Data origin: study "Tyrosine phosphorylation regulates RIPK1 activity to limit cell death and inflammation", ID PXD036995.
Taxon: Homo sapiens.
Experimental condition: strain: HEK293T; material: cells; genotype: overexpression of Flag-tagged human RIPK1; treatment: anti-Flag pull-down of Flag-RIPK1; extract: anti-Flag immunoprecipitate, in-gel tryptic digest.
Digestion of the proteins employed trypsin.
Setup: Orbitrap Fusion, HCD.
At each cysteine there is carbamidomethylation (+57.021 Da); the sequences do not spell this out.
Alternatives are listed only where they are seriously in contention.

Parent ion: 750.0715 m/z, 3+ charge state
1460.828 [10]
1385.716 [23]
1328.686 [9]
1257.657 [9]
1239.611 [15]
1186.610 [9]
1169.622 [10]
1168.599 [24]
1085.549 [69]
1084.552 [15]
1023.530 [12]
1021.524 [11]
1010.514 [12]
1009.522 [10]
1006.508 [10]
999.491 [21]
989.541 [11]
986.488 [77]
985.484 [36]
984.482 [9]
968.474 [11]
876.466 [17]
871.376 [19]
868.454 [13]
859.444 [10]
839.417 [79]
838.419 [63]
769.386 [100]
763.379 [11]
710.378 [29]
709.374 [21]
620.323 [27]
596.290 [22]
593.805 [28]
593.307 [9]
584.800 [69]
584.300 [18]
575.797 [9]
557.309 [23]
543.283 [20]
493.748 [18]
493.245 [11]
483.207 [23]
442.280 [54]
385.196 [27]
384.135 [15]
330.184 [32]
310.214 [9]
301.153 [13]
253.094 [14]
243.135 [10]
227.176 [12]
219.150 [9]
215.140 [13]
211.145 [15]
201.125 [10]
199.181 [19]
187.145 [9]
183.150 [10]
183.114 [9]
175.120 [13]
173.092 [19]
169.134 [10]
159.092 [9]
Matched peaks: 175.12 (y1 +R); 442.28 (y4 +PLG); 557.31 (y5 +D); 769.39 (y7 +PD); 385.20 (y7^2+); 868.45 (y8 +V); 999.49 (y9 +M); 227.18 (b2 +LL); 989.54 (b9); 199.18 (a2); 493.25 (internal PFTF)
Peptide: LLPFTFVGNLFMVPDDPLGR
How sure: highly likely
Modifications: none; Calculated mass: 2247.1762 Da; Cleavages seen: 8 of 19; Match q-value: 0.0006; Source protein: Protein KHNYN (KHNYN, O15037); Residues: 563-582; Protein's organism: Homo sapiens